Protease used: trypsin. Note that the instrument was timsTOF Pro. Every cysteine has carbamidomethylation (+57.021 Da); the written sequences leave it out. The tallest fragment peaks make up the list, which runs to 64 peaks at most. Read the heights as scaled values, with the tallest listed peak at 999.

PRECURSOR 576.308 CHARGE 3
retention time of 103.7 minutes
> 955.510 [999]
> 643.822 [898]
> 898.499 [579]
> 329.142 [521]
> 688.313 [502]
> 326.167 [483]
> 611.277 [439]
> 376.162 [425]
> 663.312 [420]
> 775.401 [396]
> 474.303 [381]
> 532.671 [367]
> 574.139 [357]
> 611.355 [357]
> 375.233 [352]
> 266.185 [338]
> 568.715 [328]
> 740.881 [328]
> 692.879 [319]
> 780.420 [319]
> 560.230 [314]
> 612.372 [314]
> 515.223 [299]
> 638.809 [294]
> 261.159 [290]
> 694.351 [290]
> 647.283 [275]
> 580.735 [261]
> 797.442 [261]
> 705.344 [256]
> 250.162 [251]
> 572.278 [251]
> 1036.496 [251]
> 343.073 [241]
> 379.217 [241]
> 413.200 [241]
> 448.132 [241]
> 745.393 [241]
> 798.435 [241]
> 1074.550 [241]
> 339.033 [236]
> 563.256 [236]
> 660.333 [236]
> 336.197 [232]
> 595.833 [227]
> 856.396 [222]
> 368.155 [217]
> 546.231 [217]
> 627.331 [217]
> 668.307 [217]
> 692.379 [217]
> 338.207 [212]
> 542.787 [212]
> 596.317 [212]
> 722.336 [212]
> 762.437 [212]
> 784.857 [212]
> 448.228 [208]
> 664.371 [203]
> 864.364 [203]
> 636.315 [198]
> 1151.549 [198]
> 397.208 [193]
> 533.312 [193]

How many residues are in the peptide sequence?
Residues: 15.

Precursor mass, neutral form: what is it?
By the relation M = (m/z − 1.00728) × 3, M is 1725.902 Da.

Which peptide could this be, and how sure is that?
LPDIVSFGTWHVVTR
Match confidence: high, 90%

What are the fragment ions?
b3 326.167 | y3 375.233 | y4 474.303 | y9-18^2 542.787 | y5 611.355 | b11^2 627.331 | y12-18^2 692.379 | y12-17^2 692.879 | y6-17 780.420 | y6 797.442 | y14-18^2 798.435 | y7 898.499 | y8 955.510

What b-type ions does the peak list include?
b3 and b11.